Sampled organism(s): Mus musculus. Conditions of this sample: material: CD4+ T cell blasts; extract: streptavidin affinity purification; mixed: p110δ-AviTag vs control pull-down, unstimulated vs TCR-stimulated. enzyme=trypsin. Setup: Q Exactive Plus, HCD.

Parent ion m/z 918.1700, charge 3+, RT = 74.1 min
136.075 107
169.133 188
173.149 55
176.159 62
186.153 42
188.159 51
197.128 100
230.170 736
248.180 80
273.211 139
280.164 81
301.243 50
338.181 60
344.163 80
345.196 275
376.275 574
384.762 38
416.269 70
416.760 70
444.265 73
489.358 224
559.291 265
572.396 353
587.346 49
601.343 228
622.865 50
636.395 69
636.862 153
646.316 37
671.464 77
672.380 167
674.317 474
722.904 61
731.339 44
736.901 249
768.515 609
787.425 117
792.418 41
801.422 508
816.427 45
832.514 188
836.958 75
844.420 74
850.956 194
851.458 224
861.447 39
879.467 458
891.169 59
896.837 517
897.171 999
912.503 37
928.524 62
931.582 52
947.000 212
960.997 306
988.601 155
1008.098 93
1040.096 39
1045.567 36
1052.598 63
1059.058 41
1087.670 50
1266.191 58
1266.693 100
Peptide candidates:
* [TMT6plex]-DVDDGLK[TMT6plex]AAEEVGYPVM[Oxidation]IK[TMT6plex] 0.99
Elemental formula: C114[13C]12H205N24[15N]3O38S | Theoretical neutral mass: 2751.4973 Da | Mass error: -3.3 ppm | Explained intensity: 86% | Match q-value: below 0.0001 | Precursor neutral mass: 2751.488 Da
Fragment annotation:
136.075 107 Y immonium
169.133 188 int PV-CO
173.149 55 n/a
176.159 62 n/a
186.153 42 n/a
188.159 51 n/a
197.128 100 int PV
230.170 736 tag ion
248.180 80 n/a
273.211 139 n/a
280.164 81 n/a
301.243 50 n/a
338.181 60 n/a
344.163 80 int PVM[Oxidation]
345.196 275 b(1)
376.275 574 y(1)
384.762 38 y(5)-CH4SO++
416.269 70 a(2)
416.760 70 y(5)++
444.265 73 b(2)
489.358 224 y(2)
559.291 265 b(3)
572.396 353 y(3)-CH4SO
587.346 49 n/a
601.343 228 b(7)++
622.865 50 n/a
636.395 69 y(3)
636.862 153 b(8)++
646.316 37 n/a
671.464 77 y(4)-CH4SO
672.380 167 b(9)++
674.317 474 b(4)
722.904 61 n/a
731.339 44 b(5)
736.901 249 b(10)++
768.515 609 y(5)-CH4SO
787.425 117 n/a
792.418 41 b(11)-H2O++
801.422 508 b(11)++
816.427 45 a(6)
832.514 188 y(5)
836.958 75 n/a
844.420 74 b(6)
850.956 194 b(12)++
851.458 224 b(12)++ iso1
861.447 39 n/a
879.467 458 b(13)++
891.169 59 n/a
896.837 517 precursor-CH4SO+++
897.171 999 precursor-CH4SO+++ iso1
912.503 37 precursor-NH3+++
928.524 62 n/a
931.582 52 y(6)-CH4SO
947.000 212 n/a
960.997 306 b(14)++
988.601 155 y(7)-CH4SO
1008.098 93 y(15)-CH4SO++
1040.096 39 y(15)++
1045.567 36 n/a
1052.598 63 y(7)
1059.058 41 b(16)++
1087.670 50 y(8)-CH4SO
1266.191 58 n/a
1266.693 100 n/a